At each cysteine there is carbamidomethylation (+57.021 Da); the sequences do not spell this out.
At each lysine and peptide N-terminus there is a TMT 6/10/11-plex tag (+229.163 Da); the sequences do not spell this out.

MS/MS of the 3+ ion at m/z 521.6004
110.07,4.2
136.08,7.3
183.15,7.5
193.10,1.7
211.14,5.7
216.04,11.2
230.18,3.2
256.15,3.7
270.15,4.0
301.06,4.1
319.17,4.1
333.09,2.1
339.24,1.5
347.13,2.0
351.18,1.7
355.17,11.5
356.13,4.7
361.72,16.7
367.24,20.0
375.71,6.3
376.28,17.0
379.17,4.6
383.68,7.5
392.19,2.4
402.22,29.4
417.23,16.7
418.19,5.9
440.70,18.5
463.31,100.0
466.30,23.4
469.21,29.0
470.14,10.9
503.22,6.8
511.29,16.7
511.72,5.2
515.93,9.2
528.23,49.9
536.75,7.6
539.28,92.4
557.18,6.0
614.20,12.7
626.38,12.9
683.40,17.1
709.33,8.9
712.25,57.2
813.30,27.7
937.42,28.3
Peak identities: {"y2": 463.31, "b6^2": 469.21, "b6": 937.42, "b2": 466.30, "b1": 367.24, "b5^2": 440.70, "y4": 683.40, "y1": 376.28, "y3": 626.38, "b3^2": 355.17, "immonium Y(ph)": 216.04, "p-17^3": 515.93, "b3": 709.33, "b4^2": 383.68, "immonium Y": 136.08, "immonium H": 110.07, "int. Y(+79.97)G": 301.06, "a1": 339.24}
Putative IDs:
#1 HVY(+79.97)GNGYSK | 99%
Mods: phosphorylation on Y3
Elemental formula: C62[13C]8H106N15[15N]2O21P
Mass error: +6.3 ppm
Bonds covered: 8 of 8
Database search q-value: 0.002
Neutral mass: 1561.779 Da

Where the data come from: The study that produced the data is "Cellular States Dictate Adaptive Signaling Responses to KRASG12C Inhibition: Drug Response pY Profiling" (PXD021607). The sample material stems from Homo sapiens. Conditions of this sample: material: KRAS G12C lung cancer cell lines; genotype: KRAS G12C; extract: phosphotyrosine peptide enrichment (anti-pY-1000 and IMAC). Peptides were generated by digestion with trypsin. Instrument used: Q Exactive.